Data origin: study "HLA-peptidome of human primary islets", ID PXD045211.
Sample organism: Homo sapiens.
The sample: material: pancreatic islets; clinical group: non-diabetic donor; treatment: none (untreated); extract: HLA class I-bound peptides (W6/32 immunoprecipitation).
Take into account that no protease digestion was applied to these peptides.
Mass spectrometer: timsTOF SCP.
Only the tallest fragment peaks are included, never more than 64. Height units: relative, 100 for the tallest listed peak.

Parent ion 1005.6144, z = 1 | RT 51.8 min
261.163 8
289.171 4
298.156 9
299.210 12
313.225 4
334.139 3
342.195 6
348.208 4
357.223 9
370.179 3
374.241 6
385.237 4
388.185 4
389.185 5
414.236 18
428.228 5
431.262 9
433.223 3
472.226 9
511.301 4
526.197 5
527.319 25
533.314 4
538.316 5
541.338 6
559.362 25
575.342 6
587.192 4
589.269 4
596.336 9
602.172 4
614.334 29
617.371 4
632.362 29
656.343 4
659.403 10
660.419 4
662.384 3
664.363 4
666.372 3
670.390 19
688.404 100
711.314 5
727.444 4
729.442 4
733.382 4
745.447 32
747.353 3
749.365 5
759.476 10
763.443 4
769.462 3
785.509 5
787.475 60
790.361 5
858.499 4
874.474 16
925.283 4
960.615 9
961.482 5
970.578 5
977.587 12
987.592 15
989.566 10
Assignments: b6 = 688.404 | b7 = 787.475 | y7 = 745.447 | y6 = 632.362 | b5 = 559.362 | b6-18 = 670.390 | internal-GKEV = 414.236 | precursor-18 = 987.592 | internal-LGK = 299.210 | a7 = 759.476 | b4 = 431.262 | b2 = 261.163 | y5 = 575.342 | b3 = 374.241 | y7-18 = 727.444 | b7-18 = 769.462
Plausible peptides:
- FLLGKEVSL: almost certain, 99%
Modified residues: none | Elemental formula: C48H80N10O13 | Calculated monoisotopic mass: 1004.5906 Da | Error: +16.4 ppm | Source protein: TBC1 domain family member 9B (TBC1D9B, Q66K14) | Species: Homo sapiens | Precursor neutral mass: 1004.607 Da